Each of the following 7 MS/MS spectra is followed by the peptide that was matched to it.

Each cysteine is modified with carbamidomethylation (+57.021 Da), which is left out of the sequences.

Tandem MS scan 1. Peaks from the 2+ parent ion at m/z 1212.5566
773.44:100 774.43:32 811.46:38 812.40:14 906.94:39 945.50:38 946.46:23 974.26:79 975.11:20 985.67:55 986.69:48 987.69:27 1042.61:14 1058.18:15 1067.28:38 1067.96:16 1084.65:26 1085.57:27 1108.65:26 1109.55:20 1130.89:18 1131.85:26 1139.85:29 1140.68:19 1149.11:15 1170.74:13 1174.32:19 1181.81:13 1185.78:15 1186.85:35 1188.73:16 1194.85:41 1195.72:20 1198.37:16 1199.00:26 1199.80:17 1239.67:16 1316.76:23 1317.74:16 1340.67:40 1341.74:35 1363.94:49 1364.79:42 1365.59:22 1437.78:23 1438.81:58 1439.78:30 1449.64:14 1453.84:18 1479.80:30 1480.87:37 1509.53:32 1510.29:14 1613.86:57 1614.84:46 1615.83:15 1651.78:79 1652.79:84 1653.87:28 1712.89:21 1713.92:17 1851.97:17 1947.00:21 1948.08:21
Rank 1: YKGEPHVCITMYGDGAANQGQK [99%]
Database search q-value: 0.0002
Fragment annotation:
773.44 100 y8
774.43 32 y8 13C
811.46 38 b7
812.40 14 b7 13C
906.94 39 n/a
945.50 38 y10
946.46 23 y10 13C
974.26 79 y18 2+
975.11 20 n/a
985.67 55 n/a
986.69 48 n/a
987.69 27 n/a
1042.61 14 n/a
1058.18 15 y20-H2O 2+
1067.28 38 y20 2+
1067.96 16 n/a
1084.65 26 b9
1085.57 27 n/a
1108.65 26 y11
1109.55 20 y11 13C
1130.89 18 n/a
1131.85 26 n/a
1139.85 29 n/a
1140.68 19 n/a
1149.11 15 n/a
1170.74 13 n/a
1174.32 19 n/a
1181.81 13 n/a
1185.78 15 n/a
1186.85 35 n/a
1188.73 16 n/a
1194.85 41 n/a
1195.72 20 n/a
1198.37 16 n/a
1199.00 26 n/a
1199.80 17 n/a
1239.67 16 y12
1316.76 23 b11
1317.74 16 b11 13C
1340.67 40 y13
1341.74 35 y13 13C
1363.94 49 n/a
1364.79 42 n/a
1365.59 22 n/a
1437.78 23 n/a
1438.81 58 n/a
1439.78 30 n/a
1449.64 14 n/a
1453.84 18 y14
1479.80 30 b12
1480.87 37 n/a
1509.53 32 n/a
1510.29 14 n/a
1613.86 57 y15
1614.84 46 y15 13C
1615.83 15 n/a
1651.78 79 b14
1652.79 84 b14 13C
1653.87 28 n/a
1712.89 21 y16
1713.92 17 y16 13C
1851.97 17 n/a
1947.00 21 y18
1948.08 21 y18 13C

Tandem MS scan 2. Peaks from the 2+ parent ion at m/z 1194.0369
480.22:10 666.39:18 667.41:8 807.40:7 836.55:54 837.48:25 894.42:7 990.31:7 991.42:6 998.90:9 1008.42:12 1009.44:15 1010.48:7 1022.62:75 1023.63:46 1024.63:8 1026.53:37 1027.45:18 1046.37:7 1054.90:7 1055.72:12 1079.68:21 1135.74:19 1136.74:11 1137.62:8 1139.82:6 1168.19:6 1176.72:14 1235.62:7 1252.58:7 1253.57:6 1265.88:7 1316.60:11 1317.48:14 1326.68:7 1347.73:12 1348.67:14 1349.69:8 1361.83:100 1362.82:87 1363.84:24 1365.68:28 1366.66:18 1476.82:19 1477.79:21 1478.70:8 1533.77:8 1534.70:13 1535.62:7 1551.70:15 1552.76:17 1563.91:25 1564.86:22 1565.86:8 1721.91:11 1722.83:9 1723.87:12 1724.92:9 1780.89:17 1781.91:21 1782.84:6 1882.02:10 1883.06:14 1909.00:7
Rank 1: YDLNTGCSDPEIWGLWDFAK [99%]
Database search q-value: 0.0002
Fragment annotation:
480.22 10 y4
666.39 18 y5
667.41 8 y5 13C
807.40 7 b7-NH3
836.55 54 y7
837.48 25 y7 13C
894.42 7 b8-NH3
990.31 7 n/a
991.42 6 n/a
998.90 9 y17 2+
1008.42 12 b9-H2O
1009.44 15 b9-NH3
1010.48 7 b9-NH3 13C
1022.62 75 y8
1023.63 46 y8 13C
1024.63 8 n/a
1026.53 37 b9
1027.45 18 b9 13C
1046.37 7 n/a
1054.90 7 n/a
1055.72 12 n/a
1079.68 21 n/a
1135.74 19 y9
1136.74 11 y9 13C
1137.62 8 n/a
1139.82 6 n/a
1168.19 6 n/a
1176.72 14 n/a
1235.62 7 b11-NH3
1252.58 7 b11
1253.57 6 b11 13C
1265.88 7 n/a
1316.60 11 n/a
1317.48 14 n/a
1326.68 7 n/a
1347.73 12 b12-H2O
1348.67 14 b12-NH3
1349.69 8 b12-NH3 13C
1361.83 100 y11
1362.82 87 y11 13C
1363.84 24 n/a
1365.68 28 b12
1366.66 18 b12 13C
1476.82 19 y12
1477.79 21 y12 13C
1478.70 8 n/a
1533.77 8 b13-H2O
1534.70 13 b13-NH3
1535.62 7 b13-NH3 13C
1551.70 15 b13
1552.76 17 b13 13C
1563.91 25 y13
1564.86 22 y13 13C
1565.86 8 n/a
1721.91 11 b15
1722.83 9 b15 13C
1723.87 12 y14
1724.92 9 y14 13C
1780.89 17 y15
1781.91 21 y15 13C
1782.84 6 n/a
1882.02 10 y16
1883.06 14 y16 13C
1909.00 7 n/a

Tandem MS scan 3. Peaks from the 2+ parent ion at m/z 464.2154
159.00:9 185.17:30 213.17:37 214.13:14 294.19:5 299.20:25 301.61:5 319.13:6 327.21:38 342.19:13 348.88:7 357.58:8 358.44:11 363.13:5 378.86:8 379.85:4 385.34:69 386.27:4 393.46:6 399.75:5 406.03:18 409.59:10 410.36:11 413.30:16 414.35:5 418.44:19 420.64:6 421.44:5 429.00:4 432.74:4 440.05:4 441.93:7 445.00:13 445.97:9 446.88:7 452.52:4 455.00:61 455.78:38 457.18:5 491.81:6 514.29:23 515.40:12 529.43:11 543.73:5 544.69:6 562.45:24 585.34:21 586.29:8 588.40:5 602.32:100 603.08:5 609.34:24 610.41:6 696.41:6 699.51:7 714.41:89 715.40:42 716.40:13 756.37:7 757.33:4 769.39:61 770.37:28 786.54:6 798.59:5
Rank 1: SACTDVFK [90%]
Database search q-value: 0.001
Fragment annotation:
159.00 9 b2
185.17 30 n/a
213.17 37 n/a
214.13 14 n/a
294.19 5 y2
299.20 25 n/a
301.61 5 n/a
319.13 6 b3
327.21 38 n/a
342.19 13 n/a
348.88 7 n/a
357.58 8 n/a
358.44 11 n/a
363.13 5 n/a
378.86 8 n/a
379.85 4 n/a
385.34 69 y6 2+
386.27 4 n/a
393.46 6 n/a
399.75 5 n/a
406.03 18 n/a
409.59 10 n/a
410.36 11 n/a
413.30 16 n/a
414.35 5 n/a
418.44 19 n/a
420.64 6 n/a
421.44 5 n/a
429.00 4 n/a
432.74 4 n/a
440.05 4 n/a
441.93 7 n/a
445.00 13 n/a
445.97 9 n/a
446.88 7 n/a
452.52 4 n/a
455.00 61 precursor-H2O 2+
455.78 38 n/a
457.18 5 n/a
491.81 6 n/a
514.29 23 n/a
515.40 12 n/a
529.43 11 n/a
543.73 5 n/a
544.69 6 n/a
562.45 24 n/a
585.34 21 n/a
586.29 8 n/a
588.40 5 n/a
602.32 100 n/a
603.08 5 n/a
609.34 24 y5
610.41 6 y5 13C
696.41 6 n/a
699.51 7 n/a
714.41 89 n/a
715.40 42 n/a
716.40 13 n/a
756.37 7 n/a
757.33 4 n/a
769.39 61 y6
770.37 28 y6 13C
786.54 6 n/a
798.59 5 n/a

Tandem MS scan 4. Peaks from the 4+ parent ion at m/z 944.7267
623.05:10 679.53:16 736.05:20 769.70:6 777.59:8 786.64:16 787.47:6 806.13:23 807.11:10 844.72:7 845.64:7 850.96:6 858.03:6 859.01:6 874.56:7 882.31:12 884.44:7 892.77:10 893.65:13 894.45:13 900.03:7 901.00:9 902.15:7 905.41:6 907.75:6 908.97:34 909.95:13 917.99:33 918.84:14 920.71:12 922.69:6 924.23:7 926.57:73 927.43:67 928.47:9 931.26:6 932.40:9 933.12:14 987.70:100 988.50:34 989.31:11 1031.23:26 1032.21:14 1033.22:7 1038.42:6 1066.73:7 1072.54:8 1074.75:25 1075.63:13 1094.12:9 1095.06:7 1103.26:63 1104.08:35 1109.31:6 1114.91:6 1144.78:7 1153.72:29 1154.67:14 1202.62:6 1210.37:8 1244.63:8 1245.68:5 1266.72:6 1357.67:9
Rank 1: SALYQTPEQLILITGSSPSTFPSLSLPNCGSSAHSK [90%]
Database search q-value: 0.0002
Fragment annotation:
623.05 10 y12 2+ or b11 2+
679.53 16 y13 2+ or b12 2+
736.05 20 y22 3+ or b13 2+
769.70 6 n/a
777.59 8 n/a
786.64 16 b14 2+
787.47 6 n/a
806.13 23 n/a
807.11 10 n/a
844.72 7 n/a
845.64 7 n/a
850.96 6 n/a
858.03 6 n/a
859.01 6 n/a
874.56 7 n/a
882.31 12 n/a
884.44 7 n/a
892.77 10 n/a
893.65 13 n/a
894.45 13 n/a
900.03 7 n/a
901.00 9 n/a
902.15 7 n/a
905.41 6 n/a
907.75 6 n/a
908.97 34 n/a
909.95 13 n/a
917.99 33 n/a
918.84 14 n/a
920.71 12 n/a
922.69 6 n/a
924.23 7 n/a
926.57 73 n/a
927.43 67 n/a
928.47 9 n/a
931.26 6 n/a
932.40 9 n/a
933.12 14 n/a
987.70 100 y19 2+
988.50 34 n/a
989.31 11 n/a
1031.23 26 y20 2+
1032.21 14 n/a
1033.22 7 n/a
1038.42 6 n/a
1066.73 7 n/a
1072.54 8 n/a
1074.75 25 y21 2+
1075.63 13 n/a
1094.12 9 y22-H2O 2+
1095.06 7 n/a
1103.26 63 y22 2+
1104.08 35 n/a
1109.31 6 n/a
1114.91 6 n/a
1144.78 7 n/a
1153.72 29 y23 2+
1154.67 14 n/a
1202.62 6 n/a
1210.37 8 n/a
1244.63 8 n/a
1245.68 5 n/a
1266.72 6 n/a
1357.67 9 y13 or b12

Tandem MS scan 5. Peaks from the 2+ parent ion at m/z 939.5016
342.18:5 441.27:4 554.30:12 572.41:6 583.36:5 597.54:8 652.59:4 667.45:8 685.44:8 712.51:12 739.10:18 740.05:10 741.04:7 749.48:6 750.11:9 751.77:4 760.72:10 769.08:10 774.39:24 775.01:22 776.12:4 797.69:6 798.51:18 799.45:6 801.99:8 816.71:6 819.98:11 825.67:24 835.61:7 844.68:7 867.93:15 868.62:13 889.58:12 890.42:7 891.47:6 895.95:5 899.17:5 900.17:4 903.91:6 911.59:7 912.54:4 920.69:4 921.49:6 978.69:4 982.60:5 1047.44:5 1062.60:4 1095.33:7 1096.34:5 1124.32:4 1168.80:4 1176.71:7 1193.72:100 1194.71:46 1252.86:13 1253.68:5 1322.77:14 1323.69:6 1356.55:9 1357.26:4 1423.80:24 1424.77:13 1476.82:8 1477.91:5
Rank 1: IDLITEPNAISQHDAIK [99%]
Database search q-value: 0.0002
Fragment annotation:
342.18 5 b3
441.27 4 n/a
554.30 12 n/a
572.41 6 n/a
583.36 5 y5
597.54 8 y11 2+
652.59 4 n/a
667.45 8 b6-H2O
685.44 8 b6
712.51 12 y13 2+
739.10 18 n/a
740.05 10 n/a
741.04 7 n/a
749.48 6 n/a
750.11 9 n/a
751.77 4 n/a
760.72 10 n/a
769.08 10 y14 2+
774.39 24 b14 2+
775.01 22 n/a
776.12 4 n/a
797.69 6 n/a
798.51 18 y7
799.45 6 y7 13C
801.99 8 n/a
816.71 6 n/a
819.98 11 n/a
825.67 24 y15 2+
835.61 7 n/a
844.68 7 n/a
867.93 15 n/a
868.62 13 a8
889.58 12 n/a
890.42 7 n/a
891.47 6 n/a
895.95 5 n/a
899.17 5 n/a
900.17 4 n/a
903.91 6 n/a
911.59 7 y8
912.54 4 y8 13C
920.69 4 n/a
921.49 6 n/a
978.69 4 n/a
982.60 5 y9
1047.44 5 n/a
1062.60 4 b10-H2O
1095.33 7 n/a
1096.34 5 n/a
1124.32 4 n/a
1168.80 4 n/a
1176.71 7 y11-NH3
1193.72 100 y11
1194.71 46 y11 13C
1252.86 13 n/a
1253.68 5 n/a
1322.77 14 y12
1323.69 6 y12 13C
1356.55 9 n/a
1357.26 4 n/a
1423.80 24 y13
1424.77 13 y13 13C
1476.82 8 n/a
1477.91 5 n/a

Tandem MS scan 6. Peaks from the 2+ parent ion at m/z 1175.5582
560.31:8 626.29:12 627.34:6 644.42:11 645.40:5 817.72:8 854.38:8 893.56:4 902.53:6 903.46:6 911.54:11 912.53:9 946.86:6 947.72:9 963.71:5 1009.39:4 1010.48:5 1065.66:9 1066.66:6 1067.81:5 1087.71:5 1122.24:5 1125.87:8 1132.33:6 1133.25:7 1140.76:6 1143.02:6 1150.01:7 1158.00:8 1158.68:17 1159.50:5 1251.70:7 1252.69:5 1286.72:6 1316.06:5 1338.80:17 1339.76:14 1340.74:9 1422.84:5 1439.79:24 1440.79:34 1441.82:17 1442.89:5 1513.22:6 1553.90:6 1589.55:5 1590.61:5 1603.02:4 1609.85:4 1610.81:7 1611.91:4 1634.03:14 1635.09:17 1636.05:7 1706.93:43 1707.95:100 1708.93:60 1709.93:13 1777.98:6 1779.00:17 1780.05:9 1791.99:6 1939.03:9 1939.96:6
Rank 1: TPLTCAPGITSWYNEVSYYK [90%]
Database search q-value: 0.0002
Fragment annotation:
560.31 8 y4
626.29 12 b6-H2O
627.34 6 b6-H2O 13C
644.42 11 b6
645.40 5 b6 13C
817.72 8 n/a
854.38 8 y14 2+
893.56 4 b9-H2O
902.53 6 y7
903.46 6 n/a
911.54 11 b9
912.53 9 n/a
946.86 6 n/a
947.72 9 n/a
963.71 5 n/a
1009.39 4 n/a
1010.48 5 n/a
1065.66 9 y8
1066.66 6 y8 13C
1067.81 5 n/a
1087.71 5 n/a
1122.24 5 n/a
1125.87 8 n/a
1132.33 6 n/a
1133.25 7 n/a
1140.76 6 n/a
1143.02 6 n/a
1150.01 7 n/a
1158.00 8 n/a
1158.68 17 n/a
1159.50 5 n/a
1251.70 7 y9
1252.69 5 y9 13C
1286.72 6 n/a
1316.06 5 n/a
1338.80 17 y10
1339.76 14 y10 13C
1340.74 9 n/a
1422.84 5 y11-NH3
1439.79 24 y11
1440.79 34 n/a
1441.82 17 n/a
1442.89 5 n/a
1513.22 6 n/a
1553.90 6 n/a
1589.55 5 n/a
1590.61 5 n/a
1603.02 4 n/a
1609.85 4 y13
1610.81 7 n/a
1611.91 4 n/a
1634.03 14 n/a
1635.09 17 n/a
1636.05 7 n/a
1706.93 43 y14
1707.95 100 n/a
1708.93 60 n/a
1709.93 13 n/a
1777.98 6 y15
1779.00 17 n/a
1780.05 9 n/a
1791.99 6 n/a
1939.03 9 n/a
1939.96 6 n/a

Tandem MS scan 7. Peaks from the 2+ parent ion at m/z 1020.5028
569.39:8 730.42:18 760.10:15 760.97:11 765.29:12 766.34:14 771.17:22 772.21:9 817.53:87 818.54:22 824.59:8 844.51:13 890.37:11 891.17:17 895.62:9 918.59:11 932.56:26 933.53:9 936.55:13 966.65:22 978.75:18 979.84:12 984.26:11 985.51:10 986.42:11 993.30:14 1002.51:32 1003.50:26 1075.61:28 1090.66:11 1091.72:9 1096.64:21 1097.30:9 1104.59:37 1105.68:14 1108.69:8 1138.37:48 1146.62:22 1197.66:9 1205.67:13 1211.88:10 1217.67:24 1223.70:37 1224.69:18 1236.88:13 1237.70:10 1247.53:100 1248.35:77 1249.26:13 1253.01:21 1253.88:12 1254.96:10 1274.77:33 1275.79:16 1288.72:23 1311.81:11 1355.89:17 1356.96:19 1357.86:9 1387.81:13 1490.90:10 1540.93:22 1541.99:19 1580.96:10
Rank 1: LFYGDGLGLTADPGTTASQR [90%]
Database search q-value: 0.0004
Fragment annotation:
569.39 8 n/a
730.42 18 n/a
760.10 15 n/a
760.97 11 n/a
765.29 12 n/a
766.34 14 b7
771.17 22 n/a
772.21 9 n/a
817.53 87 y8
818.54 22 y8 13C
824.59 8 n/a
844.51 13 n/a
890.37 11 n/a
891.17 17 n/a
895.62 9 n/a
918.59 11 b9-H2O
932.56 26 y9
933.53 9 y9 13C
936.55 13 b9
966.65 22 n/a
978.75 18 n/a
979.84 12 n/a
984.26 11 n/a
985.51 10 n/a
986.42 11 n/a
993.30 14 n/a
1002.51 32 n/a
1003.50 26 n/a
1075.61 28 n/a
1090.66 11 b11-H2O
1091.72 9 b11-H2O 13C
1096.64 21 n/a
1097.30 9 n/a
1104.59 37 y11
1105.68 14 y11 13C
1108.69 8 b11
1138.37 48 n/a
1146.62 22 n/a
1197.66 9 n/a
1205.67 13 b12-H2O
1211.88 10 n/a
1217.67 24 y12
1223.70 37 b12
1224.69 18 b12 13C
1236.88 13 n/a
1237.70 10 n/a
1247.53 100 n/a
1248.35 77 n/a
1249.26 13 n/a
1253.01 21 n/a
1253.88 12 n/a
1254.96 10 n/a
1274.77 33 y13
1275.79 16 y13 13C
1288.72 23 n/a
1311.81 11 n/a
1355.89 17 n/a
1356.96 19 n/a
1357.86 9 n/a
1387.81 13 y14
1490.90 10 n/a
1540.93 22 n/a
1541.99 19 n/a
1580.96 10 n/a

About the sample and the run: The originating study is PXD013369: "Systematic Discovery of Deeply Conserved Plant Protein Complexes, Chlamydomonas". Derived from Chlamydomonas reinhardtii. Cleaved with trypsin. The fragment scans are low resolution (about ±0.5 m/z).